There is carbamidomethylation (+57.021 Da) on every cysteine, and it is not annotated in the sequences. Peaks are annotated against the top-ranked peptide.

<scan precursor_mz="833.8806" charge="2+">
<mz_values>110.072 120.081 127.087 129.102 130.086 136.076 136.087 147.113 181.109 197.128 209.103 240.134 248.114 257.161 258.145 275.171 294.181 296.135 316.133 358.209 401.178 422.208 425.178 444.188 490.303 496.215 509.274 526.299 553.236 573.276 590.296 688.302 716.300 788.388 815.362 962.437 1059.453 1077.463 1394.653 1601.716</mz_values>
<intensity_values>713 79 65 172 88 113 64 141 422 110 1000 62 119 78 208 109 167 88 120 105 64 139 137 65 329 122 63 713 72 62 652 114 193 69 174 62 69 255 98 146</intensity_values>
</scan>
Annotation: y1 = 147.11, y2 = 275.17, y3 = 422.21, y5 = 590.30, b2 = 209.10, b3 = 296.14, b4 = 425.18, b5 = 496.22, b6 = 553.24, b7 = 716.30, b8 = 815.36, b9 = 962.44, b10 = 1077.46, y1-H2O = 129.10, y1-NH3 = 130.09, y2-H2O = 257.16, y2-NH3 = 258.15, y3-CH4SO = 358.21, y5-CH4SO = 526.30, y5-NH3 = 573.28, y6-NH3 = 688.30, y13-CH4SO = 1394.65, b10-H2O = 1059.45, a2 = 181.11, int. PAM(ox) = 316.13, int. PAM(ox)Q = 444.19, H immonium = 110.07, F immonium = 120.08, Y immonium = 136.08
Best hit: HASEAGYVFDPAM(ox)QK (prob. 99%)
Mods: oxidation on M13 | Molecular formula: C73H107N19O24S | Precursor error: +0.6 ppm | Intensity explained: 84% | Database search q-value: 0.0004 | Source protein: NADH dehydrogenase [ubiquinone] 1 beta subcomplex subunit 4 (LOC118276302, A0A9R0DEY9) | Neutral mass: 1665.747 Da | Residues the ladder does not order: H1-A2, P11-A12

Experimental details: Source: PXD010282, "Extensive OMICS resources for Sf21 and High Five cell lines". Organisms in this study: Spodoptera frugiperda and Trichoplusia ni. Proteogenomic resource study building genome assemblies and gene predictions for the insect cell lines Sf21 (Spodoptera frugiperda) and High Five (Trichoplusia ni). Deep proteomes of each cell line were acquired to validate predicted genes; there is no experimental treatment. Recorded for this sample: strain: Sf21; material: cells; extract: tryptic peptides, high pH reversed-phase prefractionated; method: MaxQuant Andromeda peak list, HCD FTMS. The protein sample was treated with trypsin for digestion. Where isotope peaks gave a fragment's charge, it was converted to its singly charged m/z.